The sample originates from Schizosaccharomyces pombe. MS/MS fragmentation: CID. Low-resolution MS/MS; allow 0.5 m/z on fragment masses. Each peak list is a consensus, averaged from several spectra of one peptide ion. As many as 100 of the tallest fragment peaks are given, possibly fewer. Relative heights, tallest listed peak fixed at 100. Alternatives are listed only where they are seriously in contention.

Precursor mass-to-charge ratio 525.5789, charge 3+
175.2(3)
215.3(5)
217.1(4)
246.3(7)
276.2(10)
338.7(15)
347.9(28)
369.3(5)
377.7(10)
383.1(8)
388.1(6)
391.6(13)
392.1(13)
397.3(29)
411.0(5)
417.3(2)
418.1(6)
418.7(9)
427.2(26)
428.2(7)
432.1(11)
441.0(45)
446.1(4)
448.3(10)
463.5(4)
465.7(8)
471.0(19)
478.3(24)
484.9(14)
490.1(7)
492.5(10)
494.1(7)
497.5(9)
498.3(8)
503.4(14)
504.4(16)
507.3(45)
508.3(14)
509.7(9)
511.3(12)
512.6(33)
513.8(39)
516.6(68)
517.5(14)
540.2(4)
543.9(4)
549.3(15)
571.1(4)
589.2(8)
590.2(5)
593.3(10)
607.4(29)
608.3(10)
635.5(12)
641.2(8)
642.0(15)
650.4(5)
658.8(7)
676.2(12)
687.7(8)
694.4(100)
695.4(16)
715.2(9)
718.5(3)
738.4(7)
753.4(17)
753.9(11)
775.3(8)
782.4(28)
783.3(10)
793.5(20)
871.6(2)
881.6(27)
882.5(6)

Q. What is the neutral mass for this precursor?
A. 1573.715 Da [(m/z − 1.00728) × 3].

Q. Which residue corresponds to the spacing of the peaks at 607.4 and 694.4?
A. The gap amounts to 87.0; the matching residue is serine (S) at residue mass 87.0.

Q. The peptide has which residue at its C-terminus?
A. That is lysine (K).

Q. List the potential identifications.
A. VKDEYFVSESDEK
Posterior probability: 99%
Also possible: none

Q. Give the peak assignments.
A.
276.2 → y2 +EK
478.3 → y4 +SD
607.4 → y5 +E
694.4 → y6 +S
347.9 → y6++
793.5 → y7 +V
397.3 → y7++
471.0 → y8++ +F
738.4 → y12++
635.5 → b5
782.4 → b6 +F
392.1 → b6++
881.6 → b7 +V
441.0 → b7++
484.9 → b8++ +S
549.3 → b9++ +E
650.4 → b11++ +SD
715.2 → b12++ +E
608.3 → y5 isotope
695.4 → y6 isotope
783.3 → b6 isotope
882.5 → b7 isotope

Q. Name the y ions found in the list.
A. y2, y4, y5, y6, y7, y8 and y12.

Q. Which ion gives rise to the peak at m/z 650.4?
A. Peak at m/z 650.4, assigned b11++: the first 11 residues (VKDEYFVSESD), charge 2+.